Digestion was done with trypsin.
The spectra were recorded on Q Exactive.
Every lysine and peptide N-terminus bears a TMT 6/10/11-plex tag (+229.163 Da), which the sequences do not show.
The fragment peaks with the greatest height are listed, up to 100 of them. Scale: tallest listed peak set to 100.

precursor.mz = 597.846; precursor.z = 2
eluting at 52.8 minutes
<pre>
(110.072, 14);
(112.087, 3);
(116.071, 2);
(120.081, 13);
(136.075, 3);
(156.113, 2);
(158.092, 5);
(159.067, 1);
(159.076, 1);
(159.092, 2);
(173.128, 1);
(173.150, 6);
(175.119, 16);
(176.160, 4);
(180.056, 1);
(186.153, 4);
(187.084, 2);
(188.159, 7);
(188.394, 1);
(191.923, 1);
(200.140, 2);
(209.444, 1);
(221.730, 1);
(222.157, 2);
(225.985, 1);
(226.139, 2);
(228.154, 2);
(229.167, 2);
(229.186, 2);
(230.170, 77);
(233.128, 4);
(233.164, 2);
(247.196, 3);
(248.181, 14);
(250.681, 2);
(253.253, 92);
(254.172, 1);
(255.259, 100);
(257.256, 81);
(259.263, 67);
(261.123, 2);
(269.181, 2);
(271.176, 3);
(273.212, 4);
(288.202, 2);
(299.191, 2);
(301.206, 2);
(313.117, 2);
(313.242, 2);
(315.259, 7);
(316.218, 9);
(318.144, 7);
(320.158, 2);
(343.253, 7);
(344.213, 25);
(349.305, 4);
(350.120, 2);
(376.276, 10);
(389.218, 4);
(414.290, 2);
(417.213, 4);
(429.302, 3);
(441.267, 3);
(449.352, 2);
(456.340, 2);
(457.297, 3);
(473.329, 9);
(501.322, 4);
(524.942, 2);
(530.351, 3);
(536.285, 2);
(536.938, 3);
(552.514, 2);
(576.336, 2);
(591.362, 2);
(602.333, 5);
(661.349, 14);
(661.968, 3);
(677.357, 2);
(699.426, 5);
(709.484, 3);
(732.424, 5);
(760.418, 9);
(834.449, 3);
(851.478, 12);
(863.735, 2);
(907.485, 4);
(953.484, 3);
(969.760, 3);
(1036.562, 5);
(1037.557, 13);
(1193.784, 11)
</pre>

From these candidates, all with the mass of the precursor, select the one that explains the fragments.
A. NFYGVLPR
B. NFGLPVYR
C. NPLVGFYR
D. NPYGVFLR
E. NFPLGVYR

D

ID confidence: high
Marked peaks: 175.119 -> y1; 288.202 -> y2; 591.362 -> y5; 851.478 -> y7; 344.213 -> b1; 441.267 -> b2; 661.349 -> b4; 760.418 -> b5; 907.485 -> b6; 158.092 -> y1-NH3; 271.176 -> y2-NH3; 834.449 -> y7-NH3; 316.218 -> a1; 576.336 -> a3; 732.424 -> a5; 112.087 -> imm(R-NH3); 120.081 -> imm(F); 136.075 -> imm(Y); 230.170 -> whole tag